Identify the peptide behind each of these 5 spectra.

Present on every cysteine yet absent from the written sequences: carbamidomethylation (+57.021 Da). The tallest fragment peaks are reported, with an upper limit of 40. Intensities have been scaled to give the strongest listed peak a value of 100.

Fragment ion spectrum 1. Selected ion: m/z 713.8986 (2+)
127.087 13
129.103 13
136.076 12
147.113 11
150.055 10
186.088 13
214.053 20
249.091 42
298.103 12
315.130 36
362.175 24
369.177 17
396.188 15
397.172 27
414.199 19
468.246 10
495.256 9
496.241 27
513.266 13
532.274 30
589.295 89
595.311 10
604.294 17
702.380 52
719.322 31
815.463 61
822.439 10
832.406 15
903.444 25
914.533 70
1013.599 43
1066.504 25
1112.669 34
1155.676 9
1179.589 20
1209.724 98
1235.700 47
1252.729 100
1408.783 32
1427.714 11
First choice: QGEVVVIIGPSGSGK (prob. 99%)
Precursor error: -0.1 ppm | Bond coverage: 9 of 14 | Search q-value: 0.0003
Peak annotations:
mz,ion
147.113,y1
532.274,y6
589.295,y7
702.380,y8
815.463,y9
914.533,y10
1013.599,y11
1112.669,y12
186.088,b2
315.130,b3
414.199,b4
513.266,b5
129.103,y1-H2O
298.103,b3-NH3
396.188,b4-H2O
397.172,b4-NH3
495.256,b5-H2O
496.241,b5-NH3
595.311,b6-NH3

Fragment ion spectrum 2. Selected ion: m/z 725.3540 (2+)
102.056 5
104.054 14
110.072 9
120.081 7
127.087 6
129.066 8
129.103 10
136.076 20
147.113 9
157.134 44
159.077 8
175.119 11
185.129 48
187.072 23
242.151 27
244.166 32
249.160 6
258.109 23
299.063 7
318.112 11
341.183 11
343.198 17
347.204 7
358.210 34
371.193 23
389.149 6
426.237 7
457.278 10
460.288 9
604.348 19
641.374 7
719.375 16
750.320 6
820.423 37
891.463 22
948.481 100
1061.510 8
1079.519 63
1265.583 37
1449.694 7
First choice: LAGEMGATDFVNPK (prob. 99%)
Precursor error: -2.4 ppm | Bond coverage: 12 of 13 | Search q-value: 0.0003
Peak annotations:
mz,ion
147.113,y1
244.166,y2
358.210,y3
457.278,y4
604.348,y5
719.375,y6
820.423,y7
891.463,y8
948.481,y9
1079.519,y10
1265.583,y12
185.129,b2
242.151,b3
371.193,b4
129.103,y1-H2O
341.183,y3-NH3
1061.510,y10-H2O
157.134,a2
343.198,a4
129.066,int. AG
159.077,int. GE-CO
187.072,int. GE
258.109,int. AGE
318.112,int. GEM
389.149,int. AGEM
102.056,E immonium
104.054,M immonium
120.081,F immonium

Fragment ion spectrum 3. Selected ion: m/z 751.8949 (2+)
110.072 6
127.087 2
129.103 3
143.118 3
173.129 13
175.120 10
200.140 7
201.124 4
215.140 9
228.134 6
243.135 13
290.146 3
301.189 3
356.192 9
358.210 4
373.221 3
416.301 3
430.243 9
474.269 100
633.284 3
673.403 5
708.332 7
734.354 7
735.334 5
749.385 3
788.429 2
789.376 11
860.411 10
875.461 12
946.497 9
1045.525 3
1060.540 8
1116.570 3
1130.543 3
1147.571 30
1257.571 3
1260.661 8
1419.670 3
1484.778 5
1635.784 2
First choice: ELISNASDAADKLR (prob. 99%)
Precursor error: +1.1 ppm | Bond coverage: 9 of 13 | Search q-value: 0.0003
Peak annotations:
mz,ion
175.120,y1
416.301,y3
673.403,y6
788.429,y7
875.461,y8
946.497,y9
1060.540,y10
1147.571,y11
1260.661,y12
243.135,b2
1130.543,y11-NH3
215.140,a2

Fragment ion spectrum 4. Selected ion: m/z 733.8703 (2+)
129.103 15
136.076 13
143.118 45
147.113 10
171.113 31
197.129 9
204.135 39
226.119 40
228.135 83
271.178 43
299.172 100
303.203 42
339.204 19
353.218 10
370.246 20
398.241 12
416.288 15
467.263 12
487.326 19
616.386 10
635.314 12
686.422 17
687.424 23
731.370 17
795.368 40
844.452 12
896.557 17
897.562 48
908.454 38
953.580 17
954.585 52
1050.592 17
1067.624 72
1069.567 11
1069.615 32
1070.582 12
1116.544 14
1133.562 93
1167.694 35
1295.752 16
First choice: YGIPQISTGDM[+15.9949]LR (prob. 90%)
Precursor error: +1.7 ppm | Bond coverage: 3 of 12 | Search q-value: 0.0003
Peak annotations:
mz,ion
795.368,y7
908.454,y8
1133.562,y10
271.178,y2-NH3
731.370,y7-CH4SO
844.452,y8-CH4SO
1069.567,y10-CH4SO
1116.544,y10-NH3
339.204,int. IPQ
136.076,Y immonium

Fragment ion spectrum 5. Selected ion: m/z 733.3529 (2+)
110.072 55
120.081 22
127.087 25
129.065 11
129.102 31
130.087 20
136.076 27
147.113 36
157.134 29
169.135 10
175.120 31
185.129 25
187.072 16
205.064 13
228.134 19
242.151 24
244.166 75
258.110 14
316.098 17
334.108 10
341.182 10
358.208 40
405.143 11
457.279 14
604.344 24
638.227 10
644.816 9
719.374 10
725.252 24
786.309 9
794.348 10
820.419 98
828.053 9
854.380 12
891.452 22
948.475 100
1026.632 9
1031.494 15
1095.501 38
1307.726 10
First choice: LAGEM[+15.9949]GATDFVNPK (prob. 99%)
Precursor error: -0.4 ppm | Bond coverage: 12 of 13 | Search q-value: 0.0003
Peak annotations:
mz,ion
147.113,y1
244.166,y2
358.208,y3
457.279,y4
604.344,y5
719.374,y6
820.419,y7
891.452,y8
948.475,y9
1095.501,y10
185.129,b2
242.151,b3
129.102,y1-H2O
130.087,y1-NH3
341.182,y3-NH3
157.134,a2
129.065,int. AG
187.072,int. GE
205.064,int. M[+15.9949]G
258.110,int. AGE
316.098,int. GEM[+15.9949]-H2O
334.108,int. GEM[+15.9949]
405.143,int. AGEM[+15.9949]
120.081,F immonium

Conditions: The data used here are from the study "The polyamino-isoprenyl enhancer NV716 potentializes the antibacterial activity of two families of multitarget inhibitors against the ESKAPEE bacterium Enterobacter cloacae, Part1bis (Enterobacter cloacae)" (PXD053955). Organism of origin: Enterobacter cloacae. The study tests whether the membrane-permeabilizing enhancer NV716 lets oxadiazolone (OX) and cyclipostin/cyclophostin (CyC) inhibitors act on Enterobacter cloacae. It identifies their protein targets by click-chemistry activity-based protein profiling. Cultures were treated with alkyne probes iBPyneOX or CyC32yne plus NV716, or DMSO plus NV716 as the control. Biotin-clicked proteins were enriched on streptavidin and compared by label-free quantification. Proteolysis: trypsin. Data acquired on Q Exactive Plus. Peaks come from MaxQuant's processed lists, in which most multiply charged fragments are given as 1+.